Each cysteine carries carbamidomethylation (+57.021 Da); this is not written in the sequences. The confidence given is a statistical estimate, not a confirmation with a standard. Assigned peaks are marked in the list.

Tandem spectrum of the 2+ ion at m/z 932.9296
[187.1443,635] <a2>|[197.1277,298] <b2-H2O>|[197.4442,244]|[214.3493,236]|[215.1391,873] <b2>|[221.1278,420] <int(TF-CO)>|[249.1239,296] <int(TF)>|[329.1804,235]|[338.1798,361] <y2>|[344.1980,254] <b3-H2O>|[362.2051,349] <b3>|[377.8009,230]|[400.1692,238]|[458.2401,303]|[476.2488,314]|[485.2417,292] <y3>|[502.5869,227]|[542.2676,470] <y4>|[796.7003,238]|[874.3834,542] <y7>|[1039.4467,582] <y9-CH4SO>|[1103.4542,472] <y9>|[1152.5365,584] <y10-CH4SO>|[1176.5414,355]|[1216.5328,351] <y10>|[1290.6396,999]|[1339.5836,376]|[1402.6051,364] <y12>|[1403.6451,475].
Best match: LTFTGELNDNM(+15.99)AGFYR (firm, 99%)
Mods: oxidation on M11
Molecular formula: C82H121N21O27S
Calculated mass: 1863.8461 Da
Matched intensity: 62%
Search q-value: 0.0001
Protein match: Aminopeptidase (ASPBRDRAFT_55767, A0A1L9UHS6)
Taxon: Aspergillus brasiliensis
Neutral mass: 1863.845 Da
Residues whose order the peaks leave open: L1-T2, G5-E6, N8-D9, N10-A12, Y15-R16

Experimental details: The sample comes from Aspergillus brasiliensis CBS 101740. Experimental condition: strain: CBS 101740; material: conidia; treatment: untreated control; dose: 0 J/cm2. The proteins had been digested by trypsin. The peptides were measured on Q Exactive HF.